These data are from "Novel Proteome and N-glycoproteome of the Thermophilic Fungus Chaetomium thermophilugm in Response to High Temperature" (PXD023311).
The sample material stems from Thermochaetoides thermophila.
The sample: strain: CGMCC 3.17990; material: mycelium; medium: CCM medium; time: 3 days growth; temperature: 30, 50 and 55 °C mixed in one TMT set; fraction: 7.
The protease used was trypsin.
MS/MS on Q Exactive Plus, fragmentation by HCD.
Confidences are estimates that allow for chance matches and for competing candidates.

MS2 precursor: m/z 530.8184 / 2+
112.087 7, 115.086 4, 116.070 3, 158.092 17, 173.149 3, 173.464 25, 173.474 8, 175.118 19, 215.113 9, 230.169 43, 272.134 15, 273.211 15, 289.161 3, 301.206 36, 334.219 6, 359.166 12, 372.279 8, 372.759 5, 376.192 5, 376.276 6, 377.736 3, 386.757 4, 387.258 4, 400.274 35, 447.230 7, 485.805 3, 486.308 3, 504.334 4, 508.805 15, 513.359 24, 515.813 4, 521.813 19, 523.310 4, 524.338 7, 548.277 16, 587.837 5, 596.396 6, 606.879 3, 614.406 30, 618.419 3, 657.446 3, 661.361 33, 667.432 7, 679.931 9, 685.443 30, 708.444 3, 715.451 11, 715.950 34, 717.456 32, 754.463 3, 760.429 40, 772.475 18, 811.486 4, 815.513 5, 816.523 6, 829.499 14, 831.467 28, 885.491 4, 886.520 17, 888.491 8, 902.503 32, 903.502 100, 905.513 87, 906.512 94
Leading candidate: (tmt)-AVLTASGGR (confidence 0.99)
Molecular formula: C42[13C]4H82N13[15N]O14
Precursor error: -1.6 ppm
Share of listed intensity explained: 46%
Cleavages seen: 8 of 8
Protein: Cyclin dependent-like protein (CTHT_0002560, G0RZD3)
Measured neutral mass: 1059.622 Da
Order not fixed by the main ion series: none
Fragment matches:
112.087 7 <immonium R-17>, 115.086 4 <unknown>, 116.070 3 <unknown>, 158.092 17 <y1-17>, 173.149 3 <unknown>, 173.464 25 <unknown>, 173.474 8 <unknown>, 175.118 19 <y1>, 215.113 9 <y2-17>, 230.169 43 <intact tag>, 272.134 15 <y3-17>, 273.211 15 <a1>, 289.161 3 <y3>, 301.206 36 <b1>, 334.219 6 <unknown>, 359.166 12 <y4-17>, 372.279 8 <a2>, 372.759 5 <unknown>, 376.192 5 <y4>, 376.276 6 <unknown>, 377.736 3 <unknown>, 386.757 4 <unknown>, 387.258 4 <unknown>, 400.274 35 <b2>, 447.230 7 <y5>, 485.805 3 <unknown>, 486.308 3 <unknown>, 504.334 4 <unknown>, 508.805 15 <unknown>, 513.359 24 <b3>, 515.813 4 <unknown>, 521.813 19 <precursor-18^2+>, 523.310 4 <unknown>, 524.338 7 <unknown>, 548.277 16 <y6>, 587.837 5 <unknown>, 596.396 6 <b4-18>, 606.879 3 <unknown>, 614.406 30 <b4>, 618.419 3 <unknown>, 657.446 3 <a5>, 661.361 33 <y7>, 667.432 7 <b5-18>, 679.931 9 <unknown>, 685.443 30 <b5>, 708.444 3 <unknown>, 715.451 11 <unknown>, 715.950 34 <unknown>, 717.456 32 <unknown>, 754.463 3 <b6-18>, 760.429 40 <y8>, 772.475 18 <b6>, 811.486 4 <b7-18>, 815.513 5 <unknown>, 816.523 6 <unknown>, 829.499 14 <b7>, 831.467 28 <unknown>, 885.491 4 <unknown>, 886.520 17 <b8>, 888.491 8 <unknown>, 902.503 32 <unknown>, 903.502 100 <unknown>, 905.513 87 <unknown>, 906.512 94 <unknown>